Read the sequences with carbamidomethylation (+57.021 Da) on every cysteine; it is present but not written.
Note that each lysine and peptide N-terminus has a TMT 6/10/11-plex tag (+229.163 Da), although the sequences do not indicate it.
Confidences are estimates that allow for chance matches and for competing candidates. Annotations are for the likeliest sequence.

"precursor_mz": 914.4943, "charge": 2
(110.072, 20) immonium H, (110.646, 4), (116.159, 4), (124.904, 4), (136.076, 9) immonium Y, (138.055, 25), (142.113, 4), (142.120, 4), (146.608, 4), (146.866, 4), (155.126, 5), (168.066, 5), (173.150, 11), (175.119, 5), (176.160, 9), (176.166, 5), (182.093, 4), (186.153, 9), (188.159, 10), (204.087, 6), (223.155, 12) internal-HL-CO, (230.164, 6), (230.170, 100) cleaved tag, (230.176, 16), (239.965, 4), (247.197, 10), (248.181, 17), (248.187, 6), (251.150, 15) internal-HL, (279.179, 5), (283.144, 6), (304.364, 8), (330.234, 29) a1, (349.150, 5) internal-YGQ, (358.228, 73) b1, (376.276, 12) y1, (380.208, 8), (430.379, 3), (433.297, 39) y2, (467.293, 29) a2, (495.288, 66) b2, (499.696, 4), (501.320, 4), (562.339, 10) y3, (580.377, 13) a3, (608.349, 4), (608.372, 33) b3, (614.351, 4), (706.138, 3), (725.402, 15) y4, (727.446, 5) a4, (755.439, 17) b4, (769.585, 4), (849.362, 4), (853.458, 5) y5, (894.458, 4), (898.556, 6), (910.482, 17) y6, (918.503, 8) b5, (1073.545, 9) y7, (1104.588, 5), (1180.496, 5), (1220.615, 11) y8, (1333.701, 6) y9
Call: QHLFYGQYEGK [0.99]
Mods: only the fixed ones; Error: +1.1 ppm; Protein: Importin-9 (IPO9, Q96P70); Position in protein: 847-857; Precursor neutral mass: 1826.974 Da

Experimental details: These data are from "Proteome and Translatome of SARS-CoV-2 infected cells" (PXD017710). The sample is from Homo sapiens. Recorded for this sample: run type: fraction series; material: cells; fraction: 5. Proteins were digested with trypsin. Spectra were recorded on Q Exactive HF using HCD fragmentation.